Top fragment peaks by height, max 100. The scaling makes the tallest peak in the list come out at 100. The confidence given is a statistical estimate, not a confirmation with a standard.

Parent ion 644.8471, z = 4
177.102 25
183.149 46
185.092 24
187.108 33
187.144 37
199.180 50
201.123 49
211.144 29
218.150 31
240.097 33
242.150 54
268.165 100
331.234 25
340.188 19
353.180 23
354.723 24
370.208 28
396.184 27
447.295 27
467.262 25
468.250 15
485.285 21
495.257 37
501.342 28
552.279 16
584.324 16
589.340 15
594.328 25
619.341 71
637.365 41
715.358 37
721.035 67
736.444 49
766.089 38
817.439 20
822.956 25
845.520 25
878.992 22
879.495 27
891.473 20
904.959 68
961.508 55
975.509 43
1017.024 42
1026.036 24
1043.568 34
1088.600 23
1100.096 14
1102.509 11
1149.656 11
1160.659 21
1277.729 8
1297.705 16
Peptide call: ATILQQLGWMHHTVDLLGDKATK [good, 90%]
Modified residues: none | Calculated mass: 2575.3581 Da | Mass error: +0.5 ppm | Matched intensity: 29% | Protein match: Lysine-specific demethylase 6A (Kdm6a, O70546) | Location: 245-267 | Protein's organism: Mus musculus | Measured neutral mass: 2575.359 Da
Marked peaks:
268.165	b3-H2O
370.208	int LQQ
447.295	y4
619.341	y6
637.365	b6-H2O
845.520	y8
904.959	y16++
961.508	y17++
1017.024	y18-NH3++
1160.659	y11
1297.705	y12

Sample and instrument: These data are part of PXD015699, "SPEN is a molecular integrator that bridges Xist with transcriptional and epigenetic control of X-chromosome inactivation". Species of origin: Mus musculus. Sample details: material: nuclear extract; extract: GFP-trap immunoprecipitate. Proteins were cut into peptides with trypsin. Spectra from Q Exactive HF-X, fragmentation method HCD.